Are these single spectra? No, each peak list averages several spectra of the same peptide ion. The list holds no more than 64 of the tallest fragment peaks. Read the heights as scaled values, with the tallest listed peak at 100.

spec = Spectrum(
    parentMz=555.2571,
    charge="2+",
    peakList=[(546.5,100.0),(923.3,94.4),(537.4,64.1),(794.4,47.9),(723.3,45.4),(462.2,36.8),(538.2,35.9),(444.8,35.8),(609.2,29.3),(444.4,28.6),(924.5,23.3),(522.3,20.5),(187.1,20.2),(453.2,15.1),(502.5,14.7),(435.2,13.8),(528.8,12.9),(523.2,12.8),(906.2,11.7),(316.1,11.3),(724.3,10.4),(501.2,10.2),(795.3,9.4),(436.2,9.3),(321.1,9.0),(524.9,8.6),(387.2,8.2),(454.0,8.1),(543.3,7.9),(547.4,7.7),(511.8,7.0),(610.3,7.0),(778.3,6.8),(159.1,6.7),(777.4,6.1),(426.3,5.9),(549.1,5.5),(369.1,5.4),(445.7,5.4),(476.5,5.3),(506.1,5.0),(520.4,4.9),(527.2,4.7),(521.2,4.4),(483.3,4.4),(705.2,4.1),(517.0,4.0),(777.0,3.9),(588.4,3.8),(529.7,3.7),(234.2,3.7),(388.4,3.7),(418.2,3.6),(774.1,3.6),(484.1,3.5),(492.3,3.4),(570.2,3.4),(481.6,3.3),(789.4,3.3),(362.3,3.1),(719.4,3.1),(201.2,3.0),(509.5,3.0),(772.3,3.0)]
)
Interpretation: SVEANSSNSSK - 0.99
Calculated mass: 1108.4996 Da
Share of listed intensity explained: 59%
Backbone bonds with an ion: 9 of 10
From protein: Signal recognition particle subunit srp72 (srp72, O59787)
Position in protein: 504-514
Organism: Schizosaccharomyces pombe
Residues the ladder does not order: S10-K11
Fragment matches:
- 159.1: a2
- 187.1: b2
- 234.2: y2
- 316.1: b3
- 321.1: y3
- 369.1: b4-H2O
- 387.2: b4
- 418.2: y4-NH3
- 435.2: y4
- 453.2: y9-H2O²⁺
- 462.2: y9²⁺
- 501.2: b5
- 511.8: y10²⁺
- 522.3: y5
- 546.5: precursor-H2O²⁺
- 570.2: b6-H2O
- 609.2: y6
- 610.3: y6 13C
- 705.2: y7-H2O
- 723.3: y7
- 724.3: y7 13C
- 772.3: b8-NH3
- 777.4: y8-NH3
- 789.4: b8
- 794.4: y8
- 795.3: y8 13C
- 923.3: y9

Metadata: The analysed material came from Schizosaccharomyces pombe. Fragmentation type: CID. Fragments were measured at unit resolution, so match them within 0.5 m/z.